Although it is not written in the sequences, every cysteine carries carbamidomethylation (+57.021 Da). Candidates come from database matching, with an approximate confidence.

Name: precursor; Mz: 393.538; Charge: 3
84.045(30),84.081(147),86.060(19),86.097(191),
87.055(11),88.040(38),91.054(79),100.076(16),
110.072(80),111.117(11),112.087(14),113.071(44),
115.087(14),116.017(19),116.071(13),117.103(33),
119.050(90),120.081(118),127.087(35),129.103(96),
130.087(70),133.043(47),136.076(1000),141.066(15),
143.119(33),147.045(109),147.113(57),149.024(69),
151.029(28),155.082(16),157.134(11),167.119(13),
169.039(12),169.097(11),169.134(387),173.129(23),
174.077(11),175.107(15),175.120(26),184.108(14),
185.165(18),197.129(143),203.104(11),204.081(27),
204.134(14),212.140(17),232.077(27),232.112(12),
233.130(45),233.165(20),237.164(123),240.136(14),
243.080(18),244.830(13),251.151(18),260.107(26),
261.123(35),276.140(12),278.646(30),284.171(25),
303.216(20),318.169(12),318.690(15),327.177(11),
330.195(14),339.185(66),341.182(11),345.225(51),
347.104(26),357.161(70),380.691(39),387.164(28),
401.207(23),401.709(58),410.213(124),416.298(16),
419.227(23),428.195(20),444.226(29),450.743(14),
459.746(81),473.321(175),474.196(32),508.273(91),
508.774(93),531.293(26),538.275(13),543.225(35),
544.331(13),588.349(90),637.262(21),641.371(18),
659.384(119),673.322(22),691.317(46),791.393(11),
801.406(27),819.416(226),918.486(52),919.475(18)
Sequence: YPVCADGLRK, confident, 99%
Marked peaks:
147.11	y1
303.22	y2
416.30	y3
473.32	y4
237.16	y4++
588.35	y5
659.38	y6
330.20	y6++
819.42	y7
410.21	y7++
918.49	y8
459.75	y8++
508.27	y9++
339.19	y9+++
261.12	b2
129.10	y1-H2O
130.09	y1-NH3
641.37	y6-H2O
801.41	y7-H2O
401.21	y7-H2O++
450.74	y8-H2O++
233.13	a2
169.13	PV-CO internal
197.13	PV internal
204.08	CA-CO internal
232.08	CA internal
232.11	VC-CO internal
260.11	VC internal
347.10	CAD internal
357.16	PVC internal
428.20	PVCA internal
543.23	PVCAD internal
84.08	Imm-K-NH3
86.10	Imm-L/I
88.04	Imm-D
112.09	Imm-R-NH3
133.04	Imm-C(cam)
136.08	Imm-Y
508.77	y9++ iso1

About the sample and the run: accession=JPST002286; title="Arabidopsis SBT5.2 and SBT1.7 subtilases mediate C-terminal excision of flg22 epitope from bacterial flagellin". Conditions of this sample: organism: Arabidopsis thaliana; strain: Columbia; material: submerged culture medium; genotype: wild type; medium: B5 liquid medium with 1% sucrose; extract: Lys-C/trypsin digest. The digest was prepared with trypsin. Fragmentation was carried out by HCD, with Q Exactive as the instrument.